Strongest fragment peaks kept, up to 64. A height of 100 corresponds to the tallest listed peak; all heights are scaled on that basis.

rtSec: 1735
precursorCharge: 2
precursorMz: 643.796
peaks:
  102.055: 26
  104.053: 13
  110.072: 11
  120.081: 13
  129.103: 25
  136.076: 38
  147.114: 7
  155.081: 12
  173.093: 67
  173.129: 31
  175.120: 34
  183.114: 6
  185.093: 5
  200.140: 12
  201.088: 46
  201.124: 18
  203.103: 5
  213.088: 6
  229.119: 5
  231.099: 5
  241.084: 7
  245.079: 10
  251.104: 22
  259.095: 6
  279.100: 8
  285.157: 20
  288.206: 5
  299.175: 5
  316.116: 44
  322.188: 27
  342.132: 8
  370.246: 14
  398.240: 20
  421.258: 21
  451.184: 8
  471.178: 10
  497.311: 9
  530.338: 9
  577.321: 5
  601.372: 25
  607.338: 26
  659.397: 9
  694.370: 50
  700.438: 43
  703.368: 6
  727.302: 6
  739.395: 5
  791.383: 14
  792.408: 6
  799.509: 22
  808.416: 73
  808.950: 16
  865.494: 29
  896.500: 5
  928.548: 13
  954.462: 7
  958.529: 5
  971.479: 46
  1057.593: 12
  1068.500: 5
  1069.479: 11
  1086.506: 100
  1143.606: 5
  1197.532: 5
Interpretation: AEDYNSWVFR (0.99)
Intensity explained: 58%; Backbone bonds with an ion: 8 of 9; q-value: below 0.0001; Species: Acididesulfobacillus acetoxydans; Observed mass: 1285.577 Da; Residues the ladder does not order: A1-E2
Assigned peaks: y8 at 1086.506, y6 at 808.416, a2 at 173.093, y5 at 694.370, b2 at 201.088, y7 at 971.479, b3 at 316.116, immonium Y at 136.076, y1 at 175.120, y2 at 322.188, immonium E at 102.055, y4 at 607.338, int. DY-CO at 251.104, y3 at 421.258, y6-NH3 at 791.383, immonium F at 120.081, y8-NH3 at 1069.479, int. ED at 245.079, int. DY at 279.100, y9-H2O at 1197.532, y8-H2O at 1068.500
Likely interfering peptide: ETEEVVAELIR (2+, m/z 644.34): b2 at 231.099, y2 at 288.206, y5 at 601.372, y6 at 700.438, y7 at 799.509, y8 at 928.548, y9 at 1057.593

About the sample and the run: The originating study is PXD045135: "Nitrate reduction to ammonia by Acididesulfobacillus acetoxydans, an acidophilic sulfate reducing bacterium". This one is from Acididesulfobacillus acetoxydans. The enzyme used for digestion was trypsin. The peptide ions were fragmented by HCD; the mass spectrometer was Orbitrap Exploris 480.